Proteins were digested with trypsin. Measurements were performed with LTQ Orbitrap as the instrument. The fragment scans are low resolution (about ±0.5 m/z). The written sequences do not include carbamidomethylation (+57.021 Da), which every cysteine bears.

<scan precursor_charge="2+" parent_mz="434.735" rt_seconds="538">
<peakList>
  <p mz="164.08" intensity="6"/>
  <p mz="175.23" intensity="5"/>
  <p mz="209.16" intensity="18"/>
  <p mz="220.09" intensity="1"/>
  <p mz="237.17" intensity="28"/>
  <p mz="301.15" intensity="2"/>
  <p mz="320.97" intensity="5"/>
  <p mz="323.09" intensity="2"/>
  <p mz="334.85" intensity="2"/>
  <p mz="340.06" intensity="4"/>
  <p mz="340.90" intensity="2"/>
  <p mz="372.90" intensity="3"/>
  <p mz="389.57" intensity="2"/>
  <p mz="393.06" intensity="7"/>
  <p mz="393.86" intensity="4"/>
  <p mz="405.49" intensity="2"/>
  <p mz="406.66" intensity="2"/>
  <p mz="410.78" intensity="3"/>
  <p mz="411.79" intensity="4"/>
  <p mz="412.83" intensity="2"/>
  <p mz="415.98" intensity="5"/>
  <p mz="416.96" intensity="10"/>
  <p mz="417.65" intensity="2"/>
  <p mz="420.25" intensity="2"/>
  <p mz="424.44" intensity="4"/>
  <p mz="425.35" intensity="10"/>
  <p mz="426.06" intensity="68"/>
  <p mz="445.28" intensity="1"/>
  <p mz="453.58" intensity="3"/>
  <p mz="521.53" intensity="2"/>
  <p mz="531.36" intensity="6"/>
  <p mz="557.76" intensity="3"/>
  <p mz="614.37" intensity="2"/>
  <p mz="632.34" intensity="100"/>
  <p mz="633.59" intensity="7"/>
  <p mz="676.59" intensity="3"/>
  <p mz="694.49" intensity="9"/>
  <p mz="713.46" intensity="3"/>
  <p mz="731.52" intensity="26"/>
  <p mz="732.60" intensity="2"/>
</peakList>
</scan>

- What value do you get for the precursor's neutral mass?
  867.455 Da, which is the difference m/z − 1.00728 multiplied by 2.

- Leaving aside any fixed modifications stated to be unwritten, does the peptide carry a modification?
  No, nothing to report.

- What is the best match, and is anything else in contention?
  HVTNLER
Est. probability: 99%

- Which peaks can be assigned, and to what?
  175.23 -> y1, 209.16 -> a2, 237.17 -> b2, 416.96 -> y3, 426.06 -> precursor-H2O(2+), 531.36 -> y4, 632.34 -> y5, 694.49 -> b6, 713.46 -> y6-H2O, 731.52 -> y6, 732.60 -> y6 isotope

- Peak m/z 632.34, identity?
  The peak at m/z 632.34 belongs to y5, i.e. the last 5 residues (TNLER), charge 1+.

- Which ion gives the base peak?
  The m/z 632.34 peak is y5, meaning the last 5 residues (TNLER), charge 1+.

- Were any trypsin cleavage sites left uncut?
  None were missed.